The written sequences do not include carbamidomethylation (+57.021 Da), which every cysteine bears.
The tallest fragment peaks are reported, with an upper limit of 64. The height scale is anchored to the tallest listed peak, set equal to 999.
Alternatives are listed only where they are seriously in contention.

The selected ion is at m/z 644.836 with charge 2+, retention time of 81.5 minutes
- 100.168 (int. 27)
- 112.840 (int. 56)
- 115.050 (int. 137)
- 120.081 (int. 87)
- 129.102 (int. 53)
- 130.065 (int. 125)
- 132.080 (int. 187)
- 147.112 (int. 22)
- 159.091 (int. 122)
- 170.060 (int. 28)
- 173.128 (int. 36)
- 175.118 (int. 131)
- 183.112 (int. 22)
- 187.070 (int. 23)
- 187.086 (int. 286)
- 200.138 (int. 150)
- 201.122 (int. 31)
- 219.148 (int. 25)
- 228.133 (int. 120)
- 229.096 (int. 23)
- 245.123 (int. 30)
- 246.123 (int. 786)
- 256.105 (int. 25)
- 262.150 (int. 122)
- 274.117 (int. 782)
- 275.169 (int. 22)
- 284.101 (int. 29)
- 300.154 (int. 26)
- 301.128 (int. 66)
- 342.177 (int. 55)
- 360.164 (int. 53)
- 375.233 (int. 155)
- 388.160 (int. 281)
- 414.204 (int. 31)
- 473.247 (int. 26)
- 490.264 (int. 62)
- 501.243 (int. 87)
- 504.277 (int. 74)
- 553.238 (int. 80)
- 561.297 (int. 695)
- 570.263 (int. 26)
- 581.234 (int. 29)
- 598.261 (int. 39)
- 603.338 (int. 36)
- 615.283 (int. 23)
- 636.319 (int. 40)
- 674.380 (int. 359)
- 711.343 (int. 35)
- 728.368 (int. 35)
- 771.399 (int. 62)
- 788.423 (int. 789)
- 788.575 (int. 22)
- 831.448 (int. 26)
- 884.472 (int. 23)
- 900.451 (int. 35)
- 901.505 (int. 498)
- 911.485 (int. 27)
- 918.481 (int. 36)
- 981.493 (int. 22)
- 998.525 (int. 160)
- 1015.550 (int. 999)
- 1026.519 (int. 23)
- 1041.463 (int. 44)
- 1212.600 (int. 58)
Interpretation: SWNLNLGEISR
Reliability: high, 99%
Modified residues: none
Molecular formula: C56H89N17O18
Matched intensity: 81%
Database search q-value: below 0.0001
From protein: 6-phosphogluconate dehydrogenase, decarboxylating (Mp_5g10660, A0AAF6BH09)
Protein positions: 359-369
Taxon: Marchantia polymorpha
Observed mass: 1287.657 Da
Residues the ladder does not order: S1-W2
Peak identities: 159.09 (imm(W)); 173.13 (internal IS-CO); 175.12 (y_1); 183.11 (internal IS-H2O); 187.07 (internal GE); 200.14 (internal NL-CO); 201.12 (internal IS); 228.13 (internal NL); 245.12 (y_2-NH3); 246.12 (a_2); 256.11 (b_2-H2O); 262.15 (y_2); 274.12 (b_2); 300.15 (internal LGE); 301.13 (internal WN); 342.18 (internal NLN); 360.16 (a_3); 375.23 (y_3); 388.16 (b_3); 473.25 (a_4); 501.24 (b_4); 504.28 (y_4); 561.30 (y_5); 598.26 (b_5-NH3); 615.28 (b_5); 636.32 (parent-NH3 2+); 674.38 (y_6); 711.34 (b_6-NH3); 728.37 (b_6); 771.40 (y_7-NH3); 788.42 (y_7); 884.47 (y_8-NH3); 901.51 (y_8); 998.53 (y_9-NH3); 1015.55 (y_9)

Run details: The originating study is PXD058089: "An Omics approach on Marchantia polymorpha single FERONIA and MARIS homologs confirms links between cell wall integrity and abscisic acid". Sampled organism(s): Marchantia polymorpha. Sample details: run type: fraction series; material: thallus with rhizoids; pooled conditions: Tak-1, Tak-2, Mpfer-1, Mpmri-1; extract: strong cation exchange fractionation; fraction: SCX fraction 8. Peptides were generated by digestion with trypsin. Which instrument and fragmentation? Q Exactive Plus and HCD.